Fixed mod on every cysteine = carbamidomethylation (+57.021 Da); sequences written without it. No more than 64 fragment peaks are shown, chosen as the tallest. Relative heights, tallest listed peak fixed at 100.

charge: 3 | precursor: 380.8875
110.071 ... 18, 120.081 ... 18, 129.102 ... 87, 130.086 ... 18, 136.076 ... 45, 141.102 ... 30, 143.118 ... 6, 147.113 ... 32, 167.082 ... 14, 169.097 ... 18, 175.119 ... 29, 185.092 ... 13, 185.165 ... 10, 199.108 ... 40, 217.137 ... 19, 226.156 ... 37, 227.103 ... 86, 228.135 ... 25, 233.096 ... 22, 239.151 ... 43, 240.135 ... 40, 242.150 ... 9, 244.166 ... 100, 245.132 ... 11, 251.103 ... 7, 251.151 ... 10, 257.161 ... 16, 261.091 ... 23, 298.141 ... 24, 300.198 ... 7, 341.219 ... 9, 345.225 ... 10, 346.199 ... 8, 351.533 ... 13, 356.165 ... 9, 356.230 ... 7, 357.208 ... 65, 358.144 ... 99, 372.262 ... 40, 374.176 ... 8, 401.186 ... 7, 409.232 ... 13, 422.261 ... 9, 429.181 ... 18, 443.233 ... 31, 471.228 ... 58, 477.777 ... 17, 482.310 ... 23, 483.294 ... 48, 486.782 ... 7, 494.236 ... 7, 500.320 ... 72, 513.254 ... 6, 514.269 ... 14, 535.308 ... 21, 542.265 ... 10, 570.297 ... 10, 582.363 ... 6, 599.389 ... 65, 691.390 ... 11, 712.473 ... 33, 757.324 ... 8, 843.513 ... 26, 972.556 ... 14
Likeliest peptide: APEMIVQKPK
Estimated probability: 99%
Modifications: none; Elemental formula: C51H89N13O14S; Calculated monoisotopic mass: 1139.6373 Da; Error: +3.0 ppm; Share of listed intensity explained: 64%; Measured neutral mass: 1139.641 Da
Peak annotations:
147.113 → y1
244.166 → y2
372.262 → y3
500.320 → y4
599.389 → y5
300.198 → y5^2+
712.473 → y6
843.513 → y7
422.261 → y7^2+
972.556 → y8
486.782 → y8^2+
535.308 → y9^2+
357.208 → y9^3+
169.097 → b2
298.141 → b3
429.181 → b4
542.265 → b5
129.102 → y1-H2O
130.086 → y1-NH3
226.156 → y2-H2O
482.310 → y4-H2O
483.294 → y4-NH3
242.150 → y4-NH3^2+
582.363 → y5-NH3
477.777 → y8-H2O^2+
141.102 → a2
401.186 → a4
514.269 → a5
341.219 → internal-IVQ
356.165 → internal-EMI-H2O
356.230 → internal-VQK
358.144 → internal-PEM
374.176 → internal-EMI
471.228 → internal-PEMI
570.297 → internal-PEMIV

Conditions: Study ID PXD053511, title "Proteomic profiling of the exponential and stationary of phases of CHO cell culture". Organism of origin: Cricetulus griseus. The sample: strain: CHO-K1GS (non-antibody producing); material: cell pellet; medium: CD FortiCHO with 4 mM L-glutamine; treatment: cycloheximide before harvest; dose: 100 µg/ml for 5 min; time: 96 h (exponential phase). Enzymatic digestion was performed using trypsin. Fragmentation: HCD; instrument: Orbitrap Eclipse.